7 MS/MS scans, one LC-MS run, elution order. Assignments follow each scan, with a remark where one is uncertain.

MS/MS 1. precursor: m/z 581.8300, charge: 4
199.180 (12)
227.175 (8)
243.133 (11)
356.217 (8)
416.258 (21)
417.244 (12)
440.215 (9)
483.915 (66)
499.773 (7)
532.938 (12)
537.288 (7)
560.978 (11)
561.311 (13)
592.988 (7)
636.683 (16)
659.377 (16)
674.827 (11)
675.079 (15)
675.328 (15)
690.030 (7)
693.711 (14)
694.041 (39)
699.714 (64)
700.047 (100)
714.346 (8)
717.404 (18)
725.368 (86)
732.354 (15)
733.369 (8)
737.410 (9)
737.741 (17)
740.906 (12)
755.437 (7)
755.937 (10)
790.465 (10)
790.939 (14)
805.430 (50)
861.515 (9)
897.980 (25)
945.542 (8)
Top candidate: none found

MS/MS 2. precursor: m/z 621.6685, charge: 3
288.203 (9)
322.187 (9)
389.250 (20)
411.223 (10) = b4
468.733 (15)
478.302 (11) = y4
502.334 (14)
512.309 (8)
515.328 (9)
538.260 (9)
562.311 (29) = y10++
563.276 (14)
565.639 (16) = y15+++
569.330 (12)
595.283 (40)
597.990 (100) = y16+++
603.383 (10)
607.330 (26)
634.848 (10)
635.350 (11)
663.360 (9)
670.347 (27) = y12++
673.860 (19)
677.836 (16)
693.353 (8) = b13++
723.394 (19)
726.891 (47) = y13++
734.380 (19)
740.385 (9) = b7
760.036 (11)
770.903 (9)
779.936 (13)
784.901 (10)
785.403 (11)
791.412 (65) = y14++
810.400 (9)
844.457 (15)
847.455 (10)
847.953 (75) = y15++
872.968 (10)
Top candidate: APIEITN(+0.98)MTGKLDIFAK [0.90]
Calculated monoisotopic mass: 1861.9859 Da
Cleavages seen: 7 of 16
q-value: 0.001
Order not fixed by the main ion series: T6-N7, M8-D13, I14-K17

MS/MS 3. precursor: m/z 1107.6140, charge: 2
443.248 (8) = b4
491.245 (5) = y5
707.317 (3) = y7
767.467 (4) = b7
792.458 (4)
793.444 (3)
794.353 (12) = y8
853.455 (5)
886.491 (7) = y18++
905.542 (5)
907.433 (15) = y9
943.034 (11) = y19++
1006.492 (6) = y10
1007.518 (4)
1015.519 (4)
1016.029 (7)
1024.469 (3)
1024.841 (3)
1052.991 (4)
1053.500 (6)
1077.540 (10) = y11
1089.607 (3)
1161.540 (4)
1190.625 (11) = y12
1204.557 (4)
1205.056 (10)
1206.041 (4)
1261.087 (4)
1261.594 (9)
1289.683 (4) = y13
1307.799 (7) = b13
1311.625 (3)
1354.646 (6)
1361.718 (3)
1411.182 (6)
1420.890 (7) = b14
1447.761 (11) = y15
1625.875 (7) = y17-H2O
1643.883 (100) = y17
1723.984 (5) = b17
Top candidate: SIQ(+0.98)LKPVGTVLAVLSTDEGSAK [0.95]
Calculated monoisotopic mass: 2213.2155 Da
Cleavages seen: 12 of 21
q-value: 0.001
Order not fixed by the main ion series: S1-Q3, P6-V7, G8-T9, T16-D17, E18-K22

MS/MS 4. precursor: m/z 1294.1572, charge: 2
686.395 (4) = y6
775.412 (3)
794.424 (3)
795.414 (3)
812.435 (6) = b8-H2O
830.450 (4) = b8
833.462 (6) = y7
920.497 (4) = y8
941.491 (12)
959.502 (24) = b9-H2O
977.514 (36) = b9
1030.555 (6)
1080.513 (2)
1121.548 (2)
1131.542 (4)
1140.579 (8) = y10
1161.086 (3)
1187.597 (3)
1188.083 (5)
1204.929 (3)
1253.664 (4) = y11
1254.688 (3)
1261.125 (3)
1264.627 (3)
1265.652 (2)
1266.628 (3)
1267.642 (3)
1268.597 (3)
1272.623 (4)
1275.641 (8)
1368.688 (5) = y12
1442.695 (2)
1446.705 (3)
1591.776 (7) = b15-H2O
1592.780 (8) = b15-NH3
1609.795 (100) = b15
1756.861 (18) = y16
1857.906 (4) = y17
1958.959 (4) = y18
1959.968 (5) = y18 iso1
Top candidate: IVLCQATTFPGSDLYGSFQQALAR picked at isotope +1 [0.99]
Calculated monoisotopic mass: 2585.2948 Da
Cleavages seen: 11 of 23
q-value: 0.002
Order not fixed by the main ion series: I1-A6, P10-S12, Q19-R24

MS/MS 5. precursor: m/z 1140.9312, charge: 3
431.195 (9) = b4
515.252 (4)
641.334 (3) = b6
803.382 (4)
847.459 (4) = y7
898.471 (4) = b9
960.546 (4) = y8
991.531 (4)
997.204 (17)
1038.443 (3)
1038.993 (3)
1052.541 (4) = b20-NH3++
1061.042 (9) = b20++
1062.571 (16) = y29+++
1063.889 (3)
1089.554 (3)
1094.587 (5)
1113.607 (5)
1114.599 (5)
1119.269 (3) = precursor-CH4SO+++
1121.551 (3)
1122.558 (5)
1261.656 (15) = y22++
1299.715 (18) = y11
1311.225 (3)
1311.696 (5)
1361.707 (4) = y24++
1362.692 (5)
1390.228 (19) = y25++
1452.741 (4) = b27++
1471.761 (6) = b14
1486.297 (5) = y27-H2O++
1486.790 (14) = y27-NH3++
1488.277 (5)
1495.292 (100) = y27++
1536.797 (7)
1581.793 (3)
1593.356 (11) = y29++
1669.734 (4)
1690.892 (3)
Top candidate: M(+15.99)SPVPLGTVPIYEAIHQVGDPLELTTEDLLR picked at isotope +1 [0.90]
Calculated monoisotopic mass: 3418.7694 Da
Cleavages seen: 10 of 30
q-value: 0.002
Order not fixed by the main ion series: M1-S2, P3-V4, P5-L6, T8-V9, P10-A14, I15-D20, P21-E23, T25-E27, D28-R31

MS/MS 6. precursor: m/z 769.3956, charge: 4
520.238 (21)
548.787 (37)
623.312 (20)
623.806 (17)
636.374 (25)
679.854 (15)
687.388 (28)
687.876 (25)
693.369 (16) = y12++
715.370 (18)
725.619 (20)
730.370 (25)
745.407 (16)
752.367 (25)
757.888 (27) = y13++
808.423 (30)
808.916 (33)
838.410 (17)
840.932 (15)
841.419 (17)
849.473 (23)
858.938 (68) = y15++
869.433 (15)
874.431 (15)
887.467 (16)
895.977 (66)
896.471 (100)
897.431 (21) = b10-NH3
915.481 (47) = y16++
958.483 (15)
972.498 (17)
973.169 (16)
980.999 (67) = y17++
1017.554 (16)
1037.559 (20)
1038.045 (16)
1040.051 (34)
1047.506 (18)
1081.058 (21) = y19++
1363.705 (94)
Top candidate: SALQN(+0.98)AASVASLMLTTEVM(+15.99)IADIPEKEPK [0.70] / SALQ(+0.98)NAASVASLMLTTEVM(+15.99)IADIPEKEPK [0.15]

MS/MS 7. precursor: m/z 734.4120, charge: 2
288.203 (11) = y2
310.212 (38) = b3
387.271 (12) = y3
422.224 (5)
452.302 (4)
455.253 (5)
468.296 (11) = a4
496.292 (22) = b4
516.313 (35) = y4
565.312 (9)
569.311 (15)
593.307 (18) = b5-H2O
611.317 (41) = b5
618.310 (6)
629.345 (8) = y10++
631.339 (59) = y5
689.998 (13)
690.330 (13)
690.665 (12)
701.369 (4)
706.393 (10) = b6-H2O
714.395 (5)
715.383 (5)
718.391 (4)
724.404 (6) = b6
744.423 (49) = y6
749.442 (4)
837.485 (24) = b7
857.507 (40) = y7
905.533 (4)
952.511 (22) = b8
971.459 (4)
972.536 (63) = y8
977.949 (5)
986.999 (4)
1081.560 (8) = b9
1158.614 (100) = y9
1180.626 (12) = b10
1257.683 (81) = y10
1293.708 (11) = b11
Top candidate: PIVWDILDEVIR [0.99]
Calculated monoisotopic mass: 1466.8133 Da
Cleavages seen: 10 of 11
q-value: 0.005
Order not fixed by the main ion series: P1-I2

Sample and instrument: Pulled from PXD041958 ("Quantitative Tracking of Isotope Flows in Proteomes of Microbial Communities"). The study develops a proteomic stable isotope probing method that identifies and quantifies 15N incorporation into thousands of proteins from microbial community samples. It was validated with acid mine drainage biofilm standards of known 15N enrichment and then used to follow 15N flow from established into regrowing biofilms over time. These runs are repeat injections of one dynamic SIP sample at the first time point. Chemoautotrophic acid mine drainage biofilms grown in laboratory bioreactors with (15NH4)2SO4 as nitrogen source; whole-cell protein extract digested and analysed by LC-MS/MS on an LTQ Orbitrap Velos with Orbitrap MS2. Experimental condition: organism: acid mine drainage microbial community; material: biofilm; time: time point 0; setting: laboratory bioreactor, 40 °C, aerobic. Protease used: trypsin. Tandem mass spectra were obtained on LTQ Orbitrap Velos by means of CID fragmentation.